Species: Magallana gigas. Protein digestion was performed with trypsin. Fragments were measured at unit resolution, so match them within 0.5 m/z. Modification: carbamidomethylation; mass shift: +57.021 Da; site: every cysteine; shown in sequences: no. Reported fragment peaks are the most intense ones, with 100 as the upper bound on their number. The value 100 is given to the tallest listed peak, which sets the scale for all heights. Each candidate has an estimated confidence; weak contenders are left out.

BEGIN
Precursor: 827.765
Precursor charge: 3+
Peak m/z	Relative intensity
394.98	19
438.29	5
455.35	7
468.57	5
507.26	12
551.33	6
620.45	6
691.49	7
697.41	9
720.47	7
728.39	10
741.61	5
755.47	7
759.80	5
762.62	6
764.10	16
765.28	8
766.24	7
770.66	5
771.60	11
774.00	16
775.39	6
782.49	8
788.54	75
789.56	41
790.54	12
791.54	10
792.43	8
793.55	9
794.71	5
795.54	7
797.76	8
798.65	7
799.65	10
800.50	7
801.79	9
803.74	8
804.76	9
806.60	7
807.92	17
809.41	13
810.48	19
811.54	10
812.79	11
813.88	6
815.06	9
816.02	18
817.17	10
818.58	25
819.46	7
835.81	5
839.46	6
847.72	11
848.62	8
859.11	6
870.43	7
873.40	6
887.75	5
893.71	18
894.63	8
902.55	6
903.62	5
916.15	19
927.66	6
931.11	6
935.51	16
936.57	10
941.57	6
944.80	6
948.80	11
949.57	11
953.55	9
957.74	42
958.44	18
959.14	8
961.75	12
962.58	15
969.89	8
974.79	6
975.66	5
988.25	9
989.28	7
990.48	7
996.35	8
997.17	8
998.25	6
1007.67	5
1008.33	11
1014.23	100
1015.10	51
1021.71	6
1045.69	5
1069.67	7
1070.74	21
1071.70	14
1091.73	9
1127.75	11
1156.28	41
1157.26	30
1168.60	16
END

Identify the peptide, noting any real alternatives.
AVGNIIQDYDTDKLFPALGFGAR (0.99)

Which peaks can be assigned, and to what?
y8 2+ (394.98), b5 (455.35), y5 (507.26), y6 (620.45), y7 (691.49), b14 2+ (774.00), y8 (788.54), y8 13C (789.56), b15 2+ (847.72), y16 2+ (893.71), y9 (935.51), y9 13C (936.57), y17 2+ (957.74), b18 2+ (988.25), y18 2+ (1014.23), y19 2+ (1070.74), y20 2+ (1127.75), y21 2+ (1156.28)

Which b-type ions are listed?
b5, b14, b15 and b18.

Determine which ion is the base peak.
Ion y18 2+ is the peak at m/z 1014.23: the last 18 residues (IQDYDTDKLFPALGFGAR), charge 2+.